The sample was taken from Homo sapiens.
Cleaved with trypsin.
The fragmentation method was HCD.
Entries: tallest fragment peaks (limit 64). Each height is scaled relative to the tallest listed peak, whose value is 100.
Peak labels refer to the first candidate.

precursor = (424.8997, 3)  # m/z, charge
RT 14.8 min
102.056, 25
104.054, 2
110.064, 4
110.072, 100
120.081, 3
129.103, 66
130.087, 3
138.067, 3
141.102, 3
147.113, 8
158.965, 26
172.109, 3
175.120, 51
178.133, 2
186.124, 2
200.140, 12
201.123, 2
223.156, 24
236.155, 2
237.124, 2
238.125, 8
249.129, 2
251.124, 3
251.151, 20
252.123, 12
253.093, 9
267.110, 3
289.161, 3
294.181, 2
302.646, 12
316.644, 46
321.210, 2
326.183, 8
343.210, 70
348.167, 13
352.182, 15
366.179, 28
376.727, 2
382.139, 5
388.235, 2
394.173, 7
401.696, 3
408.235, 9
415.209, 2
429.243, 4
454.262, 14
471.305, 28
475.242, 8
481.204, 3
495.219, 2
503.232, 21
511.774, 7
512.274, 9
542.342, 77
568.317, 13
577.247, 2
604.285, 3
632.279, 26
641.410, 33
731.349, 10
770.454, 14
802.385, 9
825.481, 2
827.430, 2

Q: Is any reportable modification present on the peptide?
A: Nope.

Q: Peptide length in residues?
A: Peptide length = 11 residues.

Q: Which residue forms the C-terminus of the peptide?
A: R, arginine.

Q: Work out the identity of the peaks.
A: 175.120 (y1+), 343.210 (y3+), 172.109 (y3++), 471.305 (y4+), 236.155 (y4++), 542.342 (y5+), 641.410 (y6+), 321.210 (y6++), 770.454 (y7+), 454.262 (y8++), 511.774 (y9++), 568.317 (y10++), 251.151 (b2+), 366.179 (b3+), 503.232 (b4+), 252.123 (b4++), 632.279 (b5+), 316.644 (b5++), 731.349 (b6+), 802.385 (b7+), 401.696 (b7++), 326.183 (y3-NH3+), 376.727 (y7-H2O++), 348.167 (b3-H2O+), 223.156 (a2+), 475.242 (a4+), 604.285 (a5+), 200.140 (AK internal), 253.093 (DH internal), 267.110 (HE internal), 382.139 (DHE internal), 481.204 (DHEV internal), 495.219 (LDHE internal), 102.056 (imm(E)), 110.072 (imm(H))

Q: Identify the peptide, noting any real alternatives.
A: HLDHEVAKPAR
Posterior probability: 99%
Next best: none close

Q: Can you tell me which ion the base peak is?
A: m/z 110.072 is due to imm(H), that is, the immonium ion of histidine.

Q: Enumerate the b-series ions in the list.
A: b2, b3, b4, b5, b6 and b7.